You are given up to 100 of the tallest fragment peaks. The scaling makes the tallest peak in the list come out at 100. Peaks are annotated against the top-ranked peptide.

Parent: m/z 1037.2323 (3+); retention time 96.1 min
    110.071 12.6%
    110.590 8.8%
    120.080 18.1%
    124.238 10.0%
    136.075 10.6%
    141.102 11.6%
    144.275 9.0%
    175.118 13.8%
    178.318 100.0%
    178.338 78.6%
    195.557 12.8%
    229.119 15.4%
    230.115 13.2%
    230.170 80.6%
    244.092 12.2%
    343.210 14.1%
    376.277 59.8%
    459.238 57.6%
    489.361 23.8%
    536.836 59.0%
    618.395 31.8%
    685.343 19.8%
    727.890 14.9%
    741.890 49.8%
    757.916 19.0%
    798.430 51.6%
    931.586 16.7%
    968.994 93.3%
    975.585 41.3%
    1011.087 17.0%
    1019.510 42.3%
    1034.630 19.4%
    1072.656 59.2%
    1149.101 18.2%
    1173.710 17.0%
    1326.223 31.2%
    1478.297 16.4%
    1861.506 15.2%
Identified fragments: 968.994 [b16(2+)] | 230.170 [tag ion] | 376.277 [y1] | 1072.656 [y7] | 536.836 [y7(2+)] | 459.238 [b3] | 798.430 [b13(2+)] | 741.890 [b12(2+)] | 1019.510 [b17(2+)] | 618.395 [y3] | 1326.223 [y21(2+)] | 489.361 [y2] | 685.343 [b11(2+)] | 757.916 [y11(2+)] | 120.080 [imm F] | 1173.710 [y8]
Best candidate: [+229.1629]-GGDGPMC[+57.0215]RPVILLPEDTPPFLELK[+229.1629]
Posterior probability: 0.90
PTMs: a TMT 6/10/11-plex tag on the N-terminus, carbamidomethylation on C7 and a TMT 6/10/11-plex tag on K24; Calculated monoisotopic mass: 3108.6757 Da; Cleavages seen: 9 of 23; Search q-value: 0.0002; Protein: DNA mismatch repair protein Msh6 (MSH6, P52701); Observed mass: 3108.675 Da; Order taken from the database: G1-D3, G4-I11, P14-D16, P18-L21

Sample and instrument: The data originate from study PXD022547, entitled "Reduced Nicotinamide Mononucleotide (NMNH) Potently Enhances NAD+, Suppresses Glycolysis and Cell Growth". The sample was sourced from Homo sapiens. Experimental condition: material: cultured cells. Protease: trypsin. Measured on Orbitrap Fusion Lumos (HCD).